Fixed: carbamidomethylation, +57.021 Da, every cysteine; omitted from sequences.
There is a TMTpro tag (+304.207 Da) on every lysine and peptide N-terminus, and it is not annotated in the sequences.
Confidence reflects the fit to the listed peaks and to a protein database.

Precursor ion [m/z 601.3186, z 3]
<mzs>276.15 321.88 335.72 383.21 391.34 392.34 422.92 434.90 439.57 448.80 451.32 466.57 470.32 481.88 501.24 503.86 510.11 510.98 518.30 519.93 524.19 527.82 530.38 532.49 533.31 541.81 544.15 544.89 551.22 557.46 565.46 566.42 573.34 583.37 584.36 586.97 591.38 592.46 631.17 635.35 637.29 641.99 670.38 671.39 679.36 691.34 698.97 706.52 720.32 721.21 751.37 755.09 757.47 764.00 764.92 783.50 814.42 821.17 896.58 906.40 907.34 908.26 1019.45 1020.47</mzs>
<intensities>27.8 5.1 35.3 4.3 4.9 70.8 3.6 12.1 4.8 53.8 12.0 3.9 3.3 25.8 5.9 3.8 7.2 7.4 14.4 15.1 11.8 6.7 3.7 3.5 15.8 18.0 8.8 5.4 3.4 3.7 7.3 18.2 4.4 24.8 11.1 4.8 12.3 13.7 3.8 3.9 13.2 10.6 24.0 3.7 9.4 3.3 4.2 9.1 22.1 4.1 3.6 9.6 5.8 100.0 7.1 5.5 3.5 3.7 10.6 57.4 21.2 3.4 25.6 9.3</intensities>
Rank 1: LDHLIWEAEDTR (prob. 0.99)
Modified residues: only the fixed ones; Mass error: +0.5 ppm; Source protein: Laminin subunit beta-2 (LAMB2, P55268); Protein's organism: Homo sapiens; Cleavage: one end was not made by the enzyme
Labelled peaks: 764.00 (b10++), 392.34 (b4++), 906.40 (y7+), 448.80 (b5++), 335.72 (b3++), 276.15 (y2+), 1019.45 (y8+), 670.38 (b3+), 720.32 (y6+), 907.34 (y7+ iso1), 541.81 (b6++), 533.31 (b2+), 591.38 (y5+), 641.99 (b8++), 896.58 (b5+), 755.09 (b10-H2O++), 1020.47 (y8+ iso1), 706.52 (b9++), 783.50 (b4+), 573.34 (y5-H2O+), 721.21 (y6+ iso1), 635.35 (y10++), 671.39 (b3+ iso1), 814.42 (b11++)

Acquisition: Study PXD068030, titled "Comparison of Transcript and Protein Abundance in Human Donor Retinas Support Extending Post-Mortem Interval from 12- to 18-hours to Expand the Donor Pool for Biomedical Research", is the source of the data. The sample derives from Homo sapiens. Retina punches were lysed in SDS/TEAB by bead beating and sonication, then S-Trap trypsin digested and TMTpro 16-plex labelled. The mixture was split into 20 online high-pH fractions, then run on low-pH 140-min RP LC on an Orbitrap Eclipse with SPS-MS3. Sample details: material: retina (macular punch inferior to fovea); mixed in multiplex: post-mortem interval 12 h and 18 h, 7 donors; fraction: high pH fraction 22% acetonitrile. Enzyme used for proteolysis: trypsin. Spectra from Orbitrap Eclipse, fragmentation method CID. The fragment scans are low resolution (about ±0.5 m/z).